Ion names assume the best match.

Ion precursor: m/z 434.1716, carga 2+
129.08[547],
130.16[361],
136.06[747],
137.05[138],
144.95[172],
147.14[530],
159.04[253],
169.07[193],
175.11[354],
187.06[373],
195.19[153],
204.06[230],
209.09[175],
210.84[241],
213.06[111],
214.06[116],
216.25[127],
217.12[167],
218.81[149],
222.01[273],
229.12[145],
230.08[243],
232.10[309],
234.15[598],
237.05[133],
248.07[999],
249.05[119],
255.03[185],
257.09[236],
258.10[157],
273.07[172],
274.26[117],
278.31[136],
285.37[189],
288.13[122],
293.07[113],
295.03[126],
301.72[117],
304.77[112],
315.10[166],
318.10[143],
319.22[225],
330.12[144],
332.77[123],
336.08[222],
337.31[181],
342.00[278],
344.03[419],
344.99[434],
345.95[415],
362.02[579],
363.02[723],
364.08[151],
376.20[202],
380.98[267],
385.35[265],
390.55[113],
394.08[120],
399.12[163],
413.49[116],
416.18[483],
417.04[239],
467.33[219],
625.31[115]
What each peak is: 129.08 = y1-H2O; 144.95 = b2; 147.14 = y1; 204.06 = y2; 214.06 = b3-H3PO4; 385.35 = precursor-H3PO4^2+; 625.31 = y7-H3PO4
Putative IDs:
1. SGS(ph)AHGSGK - 50%
2. SGSAHGS(ph)GK - 45%
Too few site-determining ions to place the modification firmly.
Precursor neutral mass: 866.329 Da

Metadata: The sample was prepared from Mus musculus. Instrument | Orbitrap Fusion Lumos. Fragment m/z values are accurate only to about 0.5.